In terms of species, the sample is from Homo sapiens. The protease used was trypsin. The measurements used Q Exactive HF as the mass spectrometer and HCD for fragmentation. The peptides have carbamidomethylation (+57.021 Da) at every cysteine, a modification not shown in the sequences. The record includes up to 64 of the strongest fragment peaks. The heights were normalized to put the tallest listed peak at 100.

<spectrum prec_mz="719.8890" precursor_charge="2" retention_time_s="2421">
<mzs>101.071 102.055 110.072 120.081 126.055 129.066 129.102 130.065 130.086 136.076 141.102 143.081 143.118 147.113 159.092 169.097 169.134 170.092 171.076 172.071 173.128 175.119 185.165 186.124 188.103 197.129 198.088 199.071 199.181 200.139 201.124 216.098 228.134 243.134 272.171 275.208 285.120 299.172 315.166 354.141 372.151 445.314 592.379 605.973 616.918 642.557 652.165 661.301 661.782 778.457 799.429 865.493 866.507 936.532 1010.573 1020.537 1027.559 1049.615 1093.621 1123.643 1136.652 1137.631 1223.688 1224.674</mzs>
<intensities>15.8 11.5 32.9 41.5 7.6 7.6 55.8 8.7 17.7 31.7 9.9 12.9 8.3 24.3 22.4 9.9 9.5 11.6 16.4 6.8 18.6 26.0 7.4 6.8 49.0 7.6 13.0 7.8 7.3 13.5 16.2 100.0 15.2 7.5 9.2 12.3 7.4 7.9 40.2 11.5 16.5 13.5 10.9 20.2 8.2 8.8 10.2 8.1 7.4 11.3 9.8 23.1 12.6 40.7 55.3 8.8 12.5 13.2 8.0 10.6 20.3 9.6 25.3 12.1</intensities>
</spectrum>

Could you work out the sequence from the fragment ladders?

The precursor has m/z 719.8890 and charge 2+, which gives a neutral mass of 1437.763 Da.

y series read C-terminus first; origin at water plus a proton (19.018):
y1 147.113: +128.095 = K
y2 275.208: +128.095 = K
y4 445.314: +170.106 = a mass that would fit A + V, or G + L/I
y5 592.379: +147.065 = F
y6 778.457: +186.078 = W
y7 865.493: +87.036 = S
y8 936.532: +71.039 = A
y9 1049.615: +113.083 = L/I
y10 1136.652: +87.037 = S
y11 1223.688: +87.036 = S
Gap from the last y ion to MH+: 215.08 = a mass that would fit N + T, or Q + S

What the steps support is <gap 215.08>SSLASWF<gap 170.106>KK; they leave the rest open. Leu and Ile weigh the same, so both are written L.

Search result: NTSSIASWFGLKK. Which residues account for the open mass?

Gap 215.08 -> NT (215.091)
Gap 170.106 -> GL (170.106)
Peptide mass: 1437.762 Da (calculated).

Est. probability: 0.99
Peak identities: imm(F) 120.081; y1-H2O 129.102; y1-NH3 130.086; y1 147.113; imm(W) 159.092; internal-SI-CO 173.128; a2 188.103; b2-H2O 198.088; b2-NH3 199.071; internal-SI 201.124; b2 216.098; y2 275.208; b3-H2O 285.120; b4-H2O 372.151; y4 445.314; y5 592.379; y6 778.457; y7 865.493; y8 936.532; y9 1049.615; y10 1136.652; y11 1223.688